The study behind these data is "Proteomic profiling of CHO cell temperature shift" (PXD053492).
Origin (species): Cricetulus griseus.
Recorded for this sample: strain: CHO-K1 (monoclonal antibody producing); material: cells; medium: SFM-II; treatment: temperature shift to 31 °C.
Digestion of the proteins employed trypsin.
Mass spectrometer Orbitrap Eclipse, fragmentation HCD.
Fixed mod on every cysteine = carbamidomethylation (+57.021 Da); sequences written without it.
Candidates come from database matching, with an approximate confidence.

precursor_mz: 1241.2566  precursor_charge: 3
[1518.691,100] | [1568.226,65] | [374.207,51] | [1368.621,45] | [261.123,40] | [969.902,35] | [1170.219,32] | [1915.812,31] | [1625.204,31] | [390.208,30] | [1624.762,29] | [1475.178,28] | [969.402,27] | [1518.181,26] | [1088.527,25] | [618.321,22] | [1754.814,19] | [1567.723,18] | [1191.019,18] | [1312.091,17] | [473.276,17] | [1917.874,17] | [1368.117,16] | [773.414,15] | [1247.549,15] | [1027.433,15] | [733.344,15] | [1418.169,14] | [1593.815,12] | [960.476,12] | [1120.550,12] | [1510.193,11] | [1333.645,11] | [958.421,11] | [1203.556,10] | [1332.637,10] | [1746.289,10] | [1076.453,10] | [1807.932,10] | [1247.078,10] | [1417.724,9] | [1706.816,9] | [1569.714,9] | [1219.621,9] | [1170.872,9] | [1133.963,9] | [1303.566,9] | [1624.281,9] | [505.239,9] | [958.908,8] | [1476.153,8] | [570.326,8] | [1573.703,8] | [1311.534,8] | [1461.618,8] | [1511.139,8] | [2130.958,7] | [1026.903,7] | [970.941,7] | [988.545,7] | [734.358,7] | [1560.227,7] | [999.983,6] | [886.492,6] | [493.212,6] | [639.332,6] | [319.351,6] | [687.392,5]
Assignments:
* 390.208 = y3
* 505.239 = y4
* 618.321 = y5
* 733.344 = y6
* 960.476 = y8
* 1088.527 = y10
* 1203.556 = y11
* 1461.618 = y13
* 1915.812 = y17
* 958.421 = y17++
* 1026.903 = y18++
* 1076.453 = y19++
* 1133.963 = y20++
* 1368.117 = y24++
* 1518.181 = y27++
* 1567.723 = y28++
* 1624.281 = y29++
* 570.326 = b5-H2O
* 374.207 = internal LPY
* 473.276 = internal PYLV
* 1368.621 = y24++ 13C
* 1568.226 = y28++ 13C
Proposed peptides:
1. TLPYLVSNVIELLDVDPNDQEEDGANIDLDSQR + a sodium ion in place of a proton (+21.982 Da) (site open) | 0.90
Protein match: Proteasome (prosome, macropain) 26S subunit, ATPase 3 (Psmc3, A0A8C2QDK8) | Residues: 88-120 | Protein's organism: Cricetulus griseus